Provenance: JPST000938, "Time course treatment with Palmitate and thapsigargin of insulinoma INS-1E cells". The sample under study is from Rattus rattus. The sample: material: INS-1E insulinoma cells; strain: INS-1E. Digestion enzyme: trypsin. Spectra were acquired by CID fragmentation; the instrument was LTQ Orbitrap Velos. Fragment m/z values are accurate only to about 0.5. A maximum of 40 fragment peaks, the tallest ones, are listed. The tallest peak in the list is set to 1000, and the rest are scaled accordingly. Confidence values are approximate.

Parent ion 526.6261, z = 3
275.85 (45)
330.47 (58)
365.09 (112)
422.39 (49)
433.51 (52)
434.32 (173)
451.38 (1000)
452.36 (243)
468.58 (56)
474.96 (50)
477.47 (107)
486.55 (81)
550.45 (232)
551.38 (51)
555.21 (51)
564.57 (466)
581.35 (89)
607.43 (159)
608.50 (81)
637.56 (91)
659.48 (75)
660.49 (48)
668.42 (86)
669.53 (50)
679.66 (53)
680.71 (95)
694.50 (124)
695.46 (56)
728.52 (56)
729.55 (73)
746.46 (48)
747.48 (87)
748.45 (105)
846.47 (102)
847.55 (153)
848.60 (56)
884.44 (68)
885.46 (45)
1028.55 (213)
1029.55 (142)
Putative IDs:
- [iTRAQ8plex]-EFSSESGVK[iTRAQ8plex] - near certain, 99%
PTMs: an iTRAQ 8-plex tag on the N-terminus and an iTRAQ 8-plex tag on K9; Calculated monoisotopic mass: 1576.8558 Da; Precursor error: +0.4 ppm; Matched intensity: 69%; Bonds covered: 7 of 8; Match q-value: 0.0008; Source protein: Zinc finger protein 512B (Zfp512b, A0A8I6AJD9); Position in protein: 925-933; Precursor neutral mass: 1576.856 Da
Peak assignments:
- y2++, 275.85
- b1, 434.32
- y1, 451.38
- y1 13C, 452.36
- b6-H2O++, 477.47
- b6++, 486.55
- y2, 550.45
- y2 13C, 551.38
- b8++, 564.57
- b2, 581.35
- y3, 607.43
- y3 13C, 608.50
- b3, 668.42
- y4, 694.50
- y4 13C, 695.46
- b5, 884.44
- b5 13C, 885.46
- b7, 1028.55
- b7 13C, 1029.55